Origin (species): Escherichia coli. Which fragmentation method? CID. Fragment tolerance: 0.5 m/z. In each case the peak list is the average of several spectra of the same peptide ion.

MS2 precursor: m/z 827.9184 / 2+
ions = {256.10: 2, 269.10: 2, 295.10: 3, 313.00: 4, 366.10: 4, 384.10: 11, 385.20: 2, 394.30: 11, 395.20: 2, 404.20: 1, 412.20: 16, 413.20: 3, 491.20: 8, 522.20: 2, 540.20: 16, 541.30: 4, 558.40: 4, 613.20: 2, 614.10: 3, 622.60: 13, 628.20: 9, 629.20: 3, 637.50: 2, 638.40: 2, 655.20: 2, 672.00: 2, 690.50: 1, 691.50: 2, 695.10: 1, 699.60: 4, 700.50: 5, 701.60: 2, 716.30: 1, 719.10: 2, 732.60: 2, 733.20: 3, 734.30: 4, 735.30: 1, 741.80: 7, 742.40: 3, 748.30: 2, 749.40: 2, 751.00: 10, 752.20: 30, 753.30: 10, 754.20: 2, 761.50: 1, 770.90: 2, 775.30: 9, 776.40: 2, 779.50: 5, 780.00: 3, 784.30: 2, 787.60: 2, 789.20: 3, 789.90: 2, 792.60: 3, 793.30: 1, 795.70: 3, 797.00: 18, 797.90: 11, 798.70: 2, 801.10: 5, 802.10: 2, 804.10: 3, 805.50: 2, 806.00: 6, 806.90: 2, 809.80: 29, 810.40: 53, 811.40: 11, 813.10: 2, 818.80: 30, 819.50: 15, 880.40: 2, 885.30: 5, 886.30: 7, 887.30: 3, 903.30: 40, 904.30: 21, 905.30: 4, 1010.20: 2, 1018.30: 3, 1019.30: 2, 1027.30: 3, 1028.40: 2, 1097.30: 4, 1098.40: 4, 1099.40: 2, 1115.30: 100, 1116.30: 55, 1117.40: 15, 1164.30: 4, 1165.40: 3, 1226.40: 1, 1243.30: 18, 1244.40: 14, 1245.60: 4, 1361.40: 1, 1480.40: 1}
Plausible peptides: {"PGTGVKPDQFHSQTR": "very high, 99%"}
Elemental formula: C71H111N23O23
Intensity explained: 56%
Backbone bonds with an ion: 9 of 14
Protein's organism: Escherichia coli
Labelled peaks:
295.10 → b4-H2O
313.00 → b4
384.10 → a5
412.20 → b5
413.20 → b5 13C
491.20 → y4
522.20 → b6-H2O
540.20 → b6
541.30 → b6 13C
622.60 → y10^2
628.20 → y5
629.20 → y5 13C
734.30 → b8-H2O
751.00 → y13^2
752.20 → b8
753.30 → b8 13C
775.30 → y6
776.40 → y6 13C
818.80 → parent-H2O^2
880.40 → b9
885.30 → y7-H2O
886.30 → y7-NH3
887.30 → y7-NH3 13C
903.30 → y7
904.30 → y7 13C
1018.30 → y8
1019.30 → y8 13C
1027.30 → b10
1028.40 → b10 13C
1098.40 → y9-NH3
1099.40 → y9-NH3 13C
1115.30 → y9
1116.30 → y9 13C